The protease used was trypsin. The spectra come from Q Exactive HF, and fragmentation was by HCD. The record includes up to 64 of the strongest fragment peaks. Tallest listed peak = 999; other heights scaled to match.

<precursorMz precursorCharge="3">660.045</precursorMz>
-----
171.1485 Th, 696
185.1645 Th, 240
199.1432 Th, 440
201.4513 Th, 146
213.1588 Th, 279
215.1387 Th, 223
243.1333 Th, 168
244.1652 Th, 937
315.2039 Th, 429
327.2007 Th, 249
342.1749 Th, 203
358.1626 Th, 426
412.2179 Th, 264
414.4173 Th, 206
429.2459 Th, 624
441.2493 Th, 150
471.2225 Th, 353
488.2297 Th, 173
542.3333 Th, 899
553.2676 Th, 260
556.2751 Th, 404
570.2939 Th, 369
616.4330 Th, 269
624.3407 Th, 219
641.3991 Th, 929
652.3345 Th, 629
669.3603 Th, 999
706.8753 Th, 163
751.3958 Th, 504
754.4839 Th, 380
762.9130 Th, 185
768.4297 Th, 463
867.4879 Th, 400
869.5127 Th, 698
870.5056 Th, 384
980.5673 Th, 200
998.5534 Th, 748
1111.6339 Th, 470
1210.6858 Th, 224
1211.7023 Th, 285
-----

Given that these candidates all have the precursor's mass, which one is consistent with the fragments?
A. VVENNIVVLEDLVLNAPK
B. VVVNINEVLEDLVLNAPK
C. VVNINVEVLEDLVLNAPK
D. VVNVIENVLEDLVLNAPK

Answer A: VVENNIVVLEDLVLNAPK.

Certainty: secure
What each peak is: 244.1652 is y2+, 315.2039 is y3+, 429.2459 is y4+, 542.3333 is y5+, 641.3991 is y6+, 754.4839 is y7+, 869.5127 is y8+, 998.5534 is y9+, 1111.6339 is y10+, 1210.6858 is y11+, 199.1432 is b2+, 556.2751 is b5+, 669.3603 is b6+, 768.4297 is b7+, 867.4879 is b8+, 980.5673 is b9+, 412.2179 is y4-NH3+, 652.3345 is b6-NH3+, 751.3958 is b7-NH3+, 171.1485 is a2+, 185.1645 is internal IV-CO, 213.1588 is internal IV, 215.1387 is internal LE-CO, 243.1333 is internal LE, 327.2007 is internal NIV, 342.1749 is internal NNI, 358.1626 is internal LED, 441.2493 is internal NNIV, 471.2225 is internal ENNI